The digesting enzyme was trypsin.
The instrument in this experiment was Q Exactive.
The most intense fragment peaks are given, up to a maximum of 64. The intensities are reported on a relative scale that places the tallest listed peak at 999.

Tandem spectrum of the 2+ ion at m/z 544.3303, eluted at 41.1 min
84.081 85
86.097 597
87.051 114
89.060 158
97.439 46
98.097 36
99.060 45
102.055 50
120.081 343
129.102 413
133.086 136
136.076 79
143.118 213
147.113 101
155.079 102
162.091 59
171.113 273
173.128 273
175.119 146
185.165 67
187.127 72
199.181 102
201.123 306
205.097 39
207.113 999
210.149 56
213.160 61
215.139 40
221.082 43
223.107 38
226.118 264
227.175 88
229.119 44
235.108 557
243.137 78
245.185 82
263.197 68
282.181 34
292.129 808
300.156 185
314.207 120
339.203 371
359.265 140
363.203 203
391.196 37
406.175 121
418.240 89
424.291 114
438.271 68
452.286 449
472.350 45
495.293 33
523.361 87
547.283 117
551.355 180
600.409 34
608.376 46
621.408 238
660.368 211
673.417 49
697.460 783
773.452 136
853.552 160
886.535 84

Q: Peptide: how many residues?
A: Peptide length = 11 residues.

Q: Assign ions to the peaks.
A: 147.113 y1, 359.265 y3, 472.350 y4, 600.409 y6, 697.460 y7, 853.552 y9, 235.108 b2, 292.129 b3, 391.196 b4, 129.102 y1-H2O, 207.113 a2, 363.203 a4, 185.165 LV-CO internal, 199.181 IL-CO internal, 205.097 FG internal, 213.160 LV internal, 226.118 PGA internal, 227.175 IL internal, 339.203 PGAI internal, 452.286 PGAIL internal, 551.355 PGAILV internal, 84.081 immonium K-NH3, 86.097 immonium L/I, 120.081 immonium F

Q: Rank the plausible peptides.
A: SFGVPGAILVK
Probability: 0.99
Runners-up: none

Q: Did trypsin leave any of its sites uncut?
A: Missed sites: 0.

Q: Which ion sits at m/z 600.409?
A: The identity of the m/z 600.409 peak is y6: the last 6 residues (GAILVK), charge 1+.

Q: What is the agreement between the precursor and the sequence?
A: Using the theoretical m/z of 544.3291, one obtains an error of +2.1 ppm.